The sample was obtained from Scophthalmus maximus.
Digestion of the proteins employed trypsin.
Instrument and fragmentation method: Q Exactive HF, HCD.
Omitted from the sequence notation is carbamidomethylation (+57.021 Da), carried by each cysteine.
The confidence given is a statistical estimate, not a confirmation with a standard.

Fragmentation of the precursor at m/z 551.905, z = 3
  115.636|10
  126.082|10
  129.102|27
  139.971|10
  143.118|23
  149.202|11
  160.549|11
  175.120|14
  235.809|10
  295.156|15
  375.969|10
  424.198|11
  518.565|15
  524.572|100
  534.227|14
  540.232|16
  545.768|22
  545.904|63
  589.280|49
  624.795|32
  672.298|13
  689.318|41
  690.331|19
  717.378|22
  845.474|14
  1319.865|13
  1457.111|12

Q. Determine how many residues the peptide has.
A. It contains 13 residues.

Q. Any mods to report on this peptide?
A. Yep: oxidation on M2.

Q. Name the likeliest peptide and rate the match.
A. EM(ox)EASKDEEERER, 0.99

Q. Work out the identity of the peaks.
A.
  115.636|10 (none)
  126.082|10 (none)
  129.102|27 (none)
  139.971|10 (none)
  143.118|23 (none)
  149.202|11 (none)
  160.549|11 (none)
  175.120|14 (y1)
  235.809|10 (none)
  295.156|15 (y4^2+)
  375.969|10 (none)
  424.198|11 (y6^2+)
  518.565|15 (none)
  524.572|100 (none)
  534.227|14 (none)
  540.232|16 (none)
  545.768|22 (y8^2+)
  545.904|63 (precursor-H2O^3+)
  589.280|49 (y9^2+)
  624.795|32 (y10^2+)
  672.298|13 (none)
  689.318|41 (y11^2+)
  690.331|19 (none)
  717.378|22 (none)
  845.474|14 (none)
  1319.865|13 (none)
  1457.111|12 (none)

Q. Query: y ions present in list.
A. y1, y4, y6, y8, y9, y10 and y11.